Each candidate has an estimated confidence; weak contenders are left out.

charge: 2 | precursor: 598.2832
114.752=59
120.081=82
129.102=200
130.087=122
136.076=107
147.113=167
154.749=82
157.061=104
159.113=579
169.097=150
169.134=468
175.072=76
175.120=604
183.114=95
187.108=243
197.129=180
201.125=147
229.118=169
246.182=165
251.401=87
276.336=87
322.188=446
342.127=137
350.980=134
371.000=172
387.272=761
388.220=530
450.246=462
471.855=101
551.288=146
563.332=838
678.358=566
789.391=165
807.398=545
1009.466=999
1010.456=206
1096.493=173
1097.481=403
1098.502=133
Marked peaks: 1009.466 is y8; 563.332 is y4; 175.120 is y1; 159.113 is a2; 678.358 is y5; 807.398 is y6; 450.246 is y3; 322.188 is y2; 187.108 is b2; 1096.493 is y9; 229.118 is internal-DI; 789.391 is y6-H2O; 169.097 is b2-H2O; 201.125 is internal-DI-CO; 157.061 is internal-SS-H2O; 120.081 is imm(F); 175.072 is internal-SS
What it could be:
* VSSDEDIQFR (prob. 0.99)
PTMs: none | Chemical formula: C50H78N14O20 | Mass error: +0.1 ppm | Backbone bonds with an ion: 8 of 9 | Stretches of unproven order: S3-D4

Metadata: The origin of the sample is Homo sapiens. The peptide ions were fragmented by HCD.